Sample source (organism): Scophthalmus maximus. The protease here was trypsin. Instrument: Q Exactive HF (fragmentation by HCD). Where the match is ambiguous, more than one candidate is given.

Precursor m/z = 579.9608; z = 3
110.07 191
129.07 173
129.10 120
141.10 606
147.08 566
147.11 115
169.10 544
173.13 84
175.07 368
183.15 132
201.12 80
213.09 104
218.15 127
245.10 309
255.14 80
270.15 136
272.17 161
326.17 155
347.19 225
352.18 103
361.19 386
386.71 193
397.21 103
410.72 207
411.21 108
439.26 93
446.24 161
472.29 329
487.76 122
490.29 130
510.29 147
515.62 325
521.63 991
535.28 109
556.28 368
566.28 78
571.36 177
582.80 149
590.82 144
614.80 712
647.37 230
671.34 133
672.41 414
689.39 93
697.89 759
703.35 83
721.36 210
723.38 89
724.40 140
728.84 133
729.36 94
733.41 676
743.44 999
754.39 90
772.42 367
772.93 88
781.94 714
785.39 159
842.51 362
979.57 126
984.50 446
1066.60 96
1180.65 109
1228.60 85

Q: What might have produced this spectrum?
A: APLDIPM[Oxidation]PDPAKEEAK (prob. 99%)

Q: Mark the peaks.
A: 129.10 y1-H2O, 141.10 a2, 147.11 y1, 169.10 b2, 201.12 y2-NH3, 218.15 y2, 326.17 internal-PLD, 347.19 y3, 386.71 y7++, 397.21 b4, 510.29 b5, 556.28 y15+++, 582.80 y11-CH4SO++, 614.80 y11++, 671.34 y12++, 772.42 y7, 785.39 y14++, 984.50 y9